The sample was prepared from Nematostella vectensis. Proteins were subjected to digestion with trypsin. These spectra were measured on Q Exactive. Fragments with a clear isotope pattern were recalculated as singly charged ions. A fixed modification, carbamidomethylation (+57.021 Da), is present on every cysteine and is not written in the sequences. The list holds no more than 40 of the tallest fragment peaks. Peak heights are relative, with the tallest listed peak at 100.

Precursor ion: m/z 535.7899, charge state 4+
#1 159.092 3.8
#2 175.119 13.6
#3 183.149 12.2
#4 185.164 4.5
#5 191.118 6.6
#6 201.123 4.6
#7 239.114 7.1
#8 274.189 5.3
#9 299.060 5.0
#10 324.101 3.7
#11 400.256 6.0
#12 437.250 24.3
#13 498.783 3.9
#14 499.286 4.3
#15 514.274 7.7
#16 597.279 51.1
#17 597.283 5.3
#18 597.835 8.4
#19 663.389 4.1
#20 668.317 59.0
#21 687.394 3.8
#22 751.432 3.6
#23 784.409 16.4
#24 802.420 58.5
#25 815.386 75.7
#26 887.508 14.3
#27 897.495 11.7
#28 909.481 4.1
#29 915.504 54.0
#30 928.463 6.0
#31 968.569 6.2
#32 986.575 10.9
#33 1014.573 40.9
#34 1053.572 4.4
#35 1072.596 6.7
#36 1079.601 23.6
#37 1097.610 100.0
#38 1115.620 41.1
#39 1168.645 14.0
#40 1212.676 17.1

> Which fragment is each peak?
175.119 is y1; 274.189 is y2; 597.283 is y4; 668.317 is y5; 815.386 is y6; 928.463 is y7; 239.114 is b2; 437.250 is b4; 687.394 is b6; 802.420 is b7; 915.504 is b8; 1014.573 is b9; 1115.620 is b10; 1212.676 is b11; 663.389 is b12²⁺; 784.409 is b7-H2O; 897.495 is b8-H2O; 498.783 is b9-H2O²⁺; 1097.610 is b10-H2O; 597.835 is b11-H2O²⁺; 887.508 is a8; 986.575 is a9; 201.123 is int(TV); 324.101 is int(CY); 499.286 is b9-H2O²⁺ isotope

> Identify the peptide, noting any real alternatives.
HTVVLHDLVTPIFACYVR
Reliability: 0.99
Alternatives: none

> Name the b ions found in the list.
b2, b4, b6, b7, b8, b9, b10, b11 and b12.

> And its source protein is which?
F5/8 type C domain-containing protein (NEMVEDRAFT_v1g129973, A7SSH2), residues 174 to 191.

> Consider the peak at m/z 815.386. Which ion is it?
Ion y6 is the peak at m/z 815.386: the last 6 residues (FACYVR), charge 1+.